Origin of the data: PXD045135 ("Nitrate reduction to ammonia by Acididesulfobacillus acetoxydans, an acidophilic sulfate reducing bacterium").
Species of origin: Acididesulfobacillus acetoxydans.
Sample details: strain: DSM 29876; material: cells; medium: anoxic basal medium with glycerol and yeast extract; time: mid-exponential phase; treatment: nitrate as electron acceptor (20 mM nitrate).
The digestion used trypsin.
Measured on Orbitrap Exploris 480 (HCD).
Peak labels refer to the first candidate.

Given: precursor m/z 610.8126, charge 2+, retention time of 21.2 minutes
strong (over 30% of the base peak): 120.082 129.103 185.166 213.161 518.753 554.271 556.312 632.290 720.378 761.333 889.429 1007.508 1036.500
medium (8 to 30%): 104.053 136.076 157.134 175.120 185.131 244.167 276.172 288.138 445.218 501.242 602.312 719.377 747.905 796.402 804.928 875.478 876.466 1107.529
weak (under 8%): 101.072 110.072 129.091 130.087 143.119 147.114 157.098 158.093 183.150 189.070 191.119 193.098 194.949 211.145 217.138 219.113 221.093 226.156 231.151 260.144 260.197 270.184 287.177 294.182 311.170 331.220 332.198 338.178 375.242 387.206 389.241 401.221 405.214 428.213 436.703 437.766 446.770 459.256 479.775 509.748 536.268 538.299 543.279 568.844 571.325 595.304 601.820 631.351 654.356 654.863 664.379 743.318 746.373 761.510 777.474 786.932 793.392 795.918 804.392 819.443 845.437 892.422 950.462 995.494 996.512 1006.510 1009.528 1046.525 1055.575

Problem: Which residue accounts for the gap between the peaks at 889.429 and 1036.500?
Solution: Here the gap is 147.071, a match for phenylalanine (F) with its residue mass of 147.068.

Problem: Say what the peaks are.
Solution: immonium M 104.053, immonium F 120.082, immonium Y 136.076, a2 157.134, y1-NH3 158.093, y1 175.120, b2 185.131, AF-CO internal 191.119, AF internal 219.113, FK internal 276.172, b3 332.198, FKE-H2O internal 387.206, FKE internal 405.214, y6-NH3 2+ 436.703, y6 2+ 445.218, y7-H2O 2+ 509.748, y7 2+ 518.753, y8 2+ 554.271, b5-H2O 571.325, y4 632.290, b6 720.378, y5-H2O 743.318, y5 761.333, y6 889.429, y7 1036.500, y8 1107.529

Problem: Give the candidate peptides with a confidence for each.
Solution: LAFKEMYYR, confident
Another precursor seems to contribute: VIMGVYPPSAGK/2 at m/z 609.83, with y1 147.114, b2 213.161, b4 401.221, y5 459.256, y6 556.312, y7 719.377, y10 1006.510